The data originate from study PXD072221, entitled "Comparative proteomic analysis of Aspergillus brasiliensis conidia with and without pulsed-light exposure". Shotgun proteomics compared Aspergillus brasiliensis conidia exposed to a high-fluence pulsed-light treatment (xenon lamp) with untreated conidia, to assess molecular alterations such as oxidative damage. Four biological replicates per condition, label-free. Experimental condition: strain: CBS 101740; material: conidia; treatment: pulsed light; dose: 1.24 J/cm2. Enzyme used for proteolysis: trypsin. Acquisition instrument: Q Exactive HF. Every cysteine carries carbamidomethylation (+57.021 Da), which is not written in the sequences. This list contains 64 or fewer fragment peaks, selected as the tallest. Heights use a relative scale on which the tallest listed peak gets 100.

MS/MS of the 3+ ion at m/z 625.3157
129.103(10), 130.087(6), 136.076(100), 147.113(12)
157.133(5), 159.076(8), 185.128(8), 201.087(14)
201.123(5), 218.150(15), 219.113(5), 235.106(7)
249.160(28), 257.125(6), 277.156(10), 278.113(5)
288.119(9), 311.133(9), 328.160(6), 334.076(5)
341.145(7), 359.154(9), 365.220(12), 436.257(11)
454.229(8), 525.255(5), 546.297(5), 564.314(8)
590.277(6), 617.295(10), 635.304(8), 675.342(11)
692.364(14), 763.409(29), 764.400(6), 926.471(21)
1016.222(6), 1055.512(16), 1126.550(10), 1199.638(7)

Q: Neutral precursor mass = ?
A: 1872.925 Da = 3 × (m/z − 1.00728).

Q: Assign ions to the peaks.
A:
- y1-H2O, 129.103
- y1-NH3, 130.087
- immonium Y, 136.076
- y1, 147.113
- int(AL-CO), 157.133
- int(SA), 159.076
- int(AL), 185.128
- int(AE), 201.087
- y2-NH3, 201.123
- y2, 218.150
- int(AF), 219.113
- int(YA), 235.106
- a2, 249.160
- int(QQ), 257.125
- b2, 277.156
- int(SAE), 288.119
- int(AQQ), 328.160
- int(SAEA), 359.154
- y3, 365.220
- y4, 436.257
- y5, 564.314
- b6-H2O, 617.295
- b6, 635.304
- y6-NH3, 675.342
- y6, 692.364
- y7, 763.409
- y8, 926.471
- y9, 1055.512
- y10, 1126.550

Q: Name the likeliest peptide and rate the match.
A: YLSAEALAEYAQQAFAK
Posterior probability: 0.99

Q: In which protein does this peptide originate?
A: Cytochrome b-c1 complex subunit 2, mitochondrial (ASPBRDRAFT_56991, A0A1L9UC73), residues 202 to 218.